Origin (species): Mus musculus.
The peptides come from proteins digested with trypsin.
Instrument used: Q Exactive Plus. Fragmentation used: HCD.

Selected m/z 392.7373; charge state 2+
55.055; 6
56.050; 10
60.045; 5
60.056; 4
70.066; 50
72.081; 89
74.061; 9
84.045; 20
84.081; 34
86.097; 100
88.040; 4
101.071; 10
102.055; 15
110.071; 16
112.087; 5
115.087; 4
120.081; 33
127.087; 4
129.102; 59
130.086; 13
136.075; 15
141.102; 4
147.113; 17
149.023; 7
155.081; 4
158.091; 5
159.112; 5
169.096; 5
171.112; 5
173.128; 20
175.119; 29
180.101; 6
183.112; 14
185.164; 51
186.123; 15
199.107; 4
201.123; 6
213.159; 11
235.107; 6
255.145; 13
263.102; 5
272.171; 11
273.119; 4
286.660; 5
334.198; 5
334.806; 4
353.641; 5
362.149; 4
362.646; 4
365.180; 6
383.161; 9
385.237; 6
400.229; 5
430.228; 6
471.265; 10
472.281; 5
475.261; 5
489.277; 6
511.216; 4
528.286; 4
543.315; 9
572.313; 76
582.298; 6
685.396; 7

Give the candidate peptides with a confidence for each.
VLPDGKR, probability 0.85; else none of these, probability 0.15

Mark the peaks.
86.097 -> imm. L/I; 72.081 -> imm. V; 572.313 -> y5; 185.164 -> a2; 70.066 -> imm. P; 84.081 -> imm. K-NH3; 175.119 -> y1; 186.123 -> internal GK; 213.159 -> b2; 685.396 -> y6; 334.198 -> y6-H2O^2+; 286.660 -> y5^2+; 475.261 -> y4; 112.087 -> imm. R-NH3; 158.091 -> y1-NH3; 88.040 -> imm. D